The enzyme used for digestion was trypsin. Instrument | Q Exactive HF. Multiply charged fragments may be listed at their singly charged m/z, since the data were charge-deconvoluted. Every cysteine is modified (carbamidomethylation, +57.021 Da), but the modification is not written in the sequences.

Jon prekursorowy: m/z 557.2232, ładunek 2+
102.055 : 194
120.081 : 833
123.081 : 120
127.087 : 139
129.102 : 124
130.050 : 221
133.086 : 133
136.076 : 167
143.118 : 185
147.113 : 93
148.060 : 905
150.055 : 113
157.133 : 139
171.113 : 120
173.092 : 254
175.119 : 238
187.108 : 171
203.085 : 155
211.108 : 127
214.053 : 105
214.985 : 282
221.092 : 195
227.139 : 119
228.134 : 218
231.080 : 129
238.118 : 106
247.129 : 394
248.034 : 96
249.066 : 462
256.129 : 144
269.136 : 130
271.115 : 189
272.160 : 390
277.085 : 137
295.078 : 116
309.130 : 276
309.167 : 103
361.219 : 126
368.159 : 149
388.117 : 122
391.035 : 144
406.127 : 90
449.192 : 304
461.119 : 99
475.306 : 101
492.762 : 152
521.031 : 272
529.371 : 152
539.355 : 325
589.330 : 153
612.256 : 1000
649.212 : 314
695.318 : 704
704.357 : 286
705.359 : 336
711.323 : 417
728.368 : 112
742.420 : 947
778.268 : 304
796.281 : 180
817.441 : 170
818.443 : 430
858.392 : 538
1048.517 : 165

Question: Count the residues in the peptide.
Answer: The peptide has 9 residues.

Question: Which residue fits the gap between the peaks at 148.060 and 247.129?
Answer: The gap equals 99.069 and corresponds to valine (V), which has a residue mass of 99.068.

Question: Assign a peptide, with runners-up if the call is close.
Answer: EM[+15.9949]EENFAVE (confident)

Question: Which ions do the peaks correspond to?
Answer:
  148.060 y(1)
  247.129 y(2)
  277.085 b(2)
  406.127 b(3)
  649.212 b(5)
  796.281 b(6)
  130.050 y(1)-H2O
  388.117 b(3)-H2O
  778.268 b(6)-H2O
  102.055 a(1)
  120.081 immonium F